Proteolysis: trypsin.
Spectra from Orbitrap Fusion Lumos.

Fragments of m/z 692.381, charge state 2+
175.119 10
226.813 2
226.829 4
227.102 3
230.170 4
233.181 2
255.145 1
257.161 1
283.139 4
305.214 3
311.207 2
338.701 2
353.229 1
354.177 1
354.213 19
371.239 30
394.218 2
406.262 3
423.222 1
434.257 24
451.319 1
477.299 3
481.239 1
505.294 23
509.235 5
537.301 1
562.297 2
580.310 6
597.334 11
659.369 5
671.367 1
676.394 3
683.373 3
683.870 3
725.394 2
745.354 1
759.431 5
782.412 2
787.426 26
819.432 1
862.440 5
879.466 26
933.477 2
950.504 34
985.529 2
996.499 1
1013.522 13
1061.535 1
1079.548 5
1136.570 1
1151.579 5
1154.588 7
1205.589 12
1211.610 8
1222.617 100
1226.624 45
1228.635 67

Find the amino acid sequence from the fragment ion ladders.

For precursor m/z 692.381 and charge 2+: neutral mass 1382.747 Da.

Stepping through the y ions from the C-terminus, beginning from water plus a proton (19.018):
y1 175.119: +156.101 = R
y3 371.239: +196.120 = a gap consistent with P + V
y5 597.334: +226.095 = a gap consistent with E + P
y6 725.394: +128.060 = Q
y7 782.412: +57.018 = G
y8 879.466: +97.054 = P
y9 950.504: +71.038 = A
Last y -> MH+ (whole peptide): 433.25 = E with the terminal +304.21

b series, N-terminal residue first, counted from a proton (1.007):
b1 434.257: +433.250 = E with the terminal +304.21
b2 505.294: +71.037 = A
b4 659.369: +154.075 = a gap consistent with G + P
b5 787.426: +128.057 = Q
b7 1013.522: +226.096 = a gap consistent with E + P
Mass difference, last b ion to MH+ minus H2O: 352.22 = a stretch that the mass alone does not identify

That gives [TMTpro]-EAPGQ(226.096 Da)(196.120 Da)R; these steps do not settle the rest.

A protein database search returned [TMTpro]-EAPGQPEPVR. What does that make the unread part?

PE accounts for the 226.096 gap (calc. 226.095).
PV accounts for the 196.120 gap (calc. 196.121).
Whole peptide: calculated 1382.748 Da, measured 1382.747.

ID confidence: 99%
Ions assigned:
175.119	y1
227.102	int. PE
257.161	y2-NH3
283.139	int. PGQ
305.214	tag ion
353.229	y3-H2O
354.177	int. APGQ
354.213	y3-NH3
371.239	y3
406.262	a1
423.222	int. PEPV
434.257	b1
477.299	a2
505.294	b2
509.235	int. PGQPE
580.310	y5-NH3
597.334	y5
659.369	b4
683.373	prec-H2O 2+
683.870	prec-NH3 2+
725.394	y6
759.431	a5
782.412	y7
787.426	b5
862.440	y8-NH3
879.466	y8
933.477	y9-NH3
950.504	y9
985.529	a7
996.499	b7-NH3
1013.522	b7